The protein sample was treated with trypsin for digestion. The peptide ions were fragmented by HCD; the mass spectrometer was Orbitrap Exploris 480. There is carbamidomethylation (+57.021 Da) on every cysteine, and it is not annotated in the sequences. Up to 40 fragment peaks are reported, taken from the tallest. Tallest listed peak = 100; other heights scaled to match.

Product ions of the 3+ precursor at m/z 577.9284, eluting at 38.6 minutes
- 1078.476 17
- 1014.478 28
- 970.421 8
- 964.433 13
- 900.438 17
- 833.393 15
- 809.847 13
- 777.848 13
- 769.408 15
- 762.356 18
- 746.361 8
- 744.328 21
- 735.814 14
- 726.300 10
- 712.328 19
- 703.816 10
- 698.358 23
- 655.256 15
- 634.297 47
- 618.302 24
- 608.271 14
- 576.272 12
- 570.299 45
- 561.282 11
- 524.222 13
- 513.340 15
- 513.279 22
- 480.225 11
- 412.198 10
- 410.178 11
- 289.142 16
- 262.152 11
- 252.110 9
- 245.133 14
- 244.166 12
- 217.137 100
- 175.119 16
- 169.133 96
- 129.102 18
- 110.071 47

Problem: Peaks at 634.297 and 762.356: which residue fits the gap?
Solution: The observed gap, 128.059, agrees with the residue mass of glutamine (Q), 128.059.

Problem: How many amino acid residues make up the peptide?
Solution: 16 residues in total.

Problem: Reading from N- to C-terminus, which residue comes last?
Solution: R (arginine).

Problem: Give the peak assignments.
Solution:
175.12,y1
262.15,y2
480.23,y4
289.14,y5^2
634.30,y6
762.36,y7
833.39,y8
964.43,y9
1078.48,y10
608.27,y11^2
744.33,y14^2
809.85,y15^2
245.13,b2
970.42,b9
735.81,b14^2
513.28,y5-CH4SO
570.30,y6-CH4SO
698.36,y7-CH4SO
900.44,y9-CH4SO
1014.48,y10-CH4SO
576.27,y11-CH4SO^2
712.33,y14-CH4SO^2
777.85,y15-CH4SO^2
217.14,a2
252.11,HN internal
410.18,NGTH internal
110.07,immonium H

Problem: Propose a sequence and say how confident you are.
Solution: IMNGTHNMAQGPAM[Oxidation]SR (confidence 0.99)

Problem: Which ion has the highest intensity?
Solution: At m/z 217.137: a2, corresponding to the first 2 residues (IM), charge 1+, minus CO.

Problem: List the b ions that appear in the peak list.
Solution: b2, b9 and b14.

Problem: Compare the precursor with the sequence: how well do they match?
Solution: The error is -1.0 ppm relative to the theoretical m/z of 577.9290.

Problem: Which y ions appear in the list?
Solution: y1, y2, y4, y5, y6, y7, y8, y9, y10, y11, y14 and y15.